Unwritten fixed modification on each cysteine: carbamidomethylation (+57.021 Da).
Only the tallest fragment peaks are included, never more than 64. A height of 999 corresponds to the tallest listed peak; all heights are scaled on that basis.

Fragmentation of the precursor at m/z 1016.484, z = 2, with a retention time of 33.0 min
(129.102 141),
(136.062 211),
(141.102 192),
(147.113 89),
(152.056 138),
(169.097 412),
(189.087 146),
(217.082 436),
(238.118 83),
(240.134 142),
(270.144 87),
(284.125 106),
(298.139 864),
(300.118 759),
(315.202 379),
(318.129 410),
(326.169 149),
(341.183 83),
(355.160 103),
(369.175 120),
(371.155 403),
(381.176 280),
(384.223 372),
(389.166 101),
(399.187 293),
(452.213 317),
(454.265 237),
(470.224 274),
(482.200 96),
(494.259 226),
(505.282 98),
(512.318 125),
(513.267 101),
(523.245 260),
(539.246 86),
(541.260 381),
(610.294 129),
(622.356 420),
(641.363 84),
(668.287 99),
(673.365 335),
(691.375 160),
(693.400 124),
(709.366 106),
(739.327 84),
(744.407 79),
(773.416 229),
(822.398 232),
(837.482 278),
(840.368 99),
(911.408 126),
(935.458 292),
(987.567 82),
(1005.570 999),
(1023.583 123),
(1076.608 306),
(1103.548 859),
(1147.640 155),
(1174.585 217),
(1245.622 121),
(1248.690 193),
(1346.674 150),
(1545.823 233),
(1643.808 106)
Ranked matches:
#1 SETAPAETAAPAPVEKS[Phospho]PAK - 99%
Share of listed intensity explained: 82%
Cleavages seen: 12 of 19
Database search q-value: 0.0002
Precursor neutral mass: 2030.953 Da
Order not fixed by the main ion series: S1-E2, P5-E7, P11-A12, P13-E15, P18-A19
Explained peaks:
(129.102 141) y1-H2O,
(136.062 211) none,
(141.102 192) internal AP-CO,
(147.113 89) y1,
(152.056 138) none,
(169.097 412) internal AP,
(189.087 146) a2,
(217.082 436) b2,
(238.118 83) none,
(240.134 142) internal APA,
(270.144 87) internal TAP,
(284.125 106) none,
(298.139 864) internal PAE,
(300.118 759) b3-H2O,
(315.202 379) y3,
(318.129 410) b3,
(326.169 149) internal PVE,
(341.183 83) internal TAPA,
(355.160 103) none,
(369.175 120) internal APAE,
(371.155 403) b4-H2O,
(381.176 280) none,
(384.223 372) y4-H3PO4,
(389.166 101) b4,
(399.187 293) internal ETAP,
(452.213 317) none,
(454.265 237) internal PVEK,
(470.224 274) internal PAETA,
(482.200 96) y4,
(494.259 226) internal PAPVE,
(505.282 98) none,
(512.318 125) y5-H3PO4,
(513.267 101) none,
(523.245 260) none,
(539.246 86) b6-H2O,
(541.260 381) internal PAETAA,
(610.294 129) y5,
(622.356 420) internal PAPVEK,
(641.363 84) y6-H3PO4,
(668.287 99) b7-H2O,
(673.365 335) none,
(691.375 160) none,
(693.400 124) none,
(709.366 106) none,
(739.327 84) none,
(744.407 79) none,
(773.416 229) y16-H3PO4^2,
(822.398 232) y16^2,
(837.482 278) y8-H3PO4,
(840.368 99) b9-H2O,
(911.408 126) b10-H2O,
(935.458 292) y8,
(987.567 82) none,
(1005.570 999) y10-H3PO4,
(1023.583 123) none,
(1076.608 306) y11-H3PO4,
(1103.548 859) y10,
(1147.640 155) y12-H3PO4,
(1174.585 217) y11,
(1245.622 121) y12,
(1248.690 193) y13-H3PO4,
(1346.674 150) y13,
(1545.823 233) y16-H3PO4,
(1643.808 106) y16

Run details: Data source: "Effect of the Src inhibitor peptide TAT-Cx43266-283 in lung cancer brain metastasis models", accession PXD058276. The sample material stems from Mus musculus. The study tests whether the Src inhibitor peptide TAT-Cx43266-283 acts against lung cancer brain metastasis, using cancer stem cells from the murine LLC lung cancer line in vitro and as intracranial implants in immunocompetent mice. Phosphoproteomics of cells or brain tumour tissue was used to find signalling pathways changed by the peptide. Recorded for this sample: extract: phosphopeptides (titanium dioxide enrichment). The sample was digested using trypsin. Spectra from Q Exactive.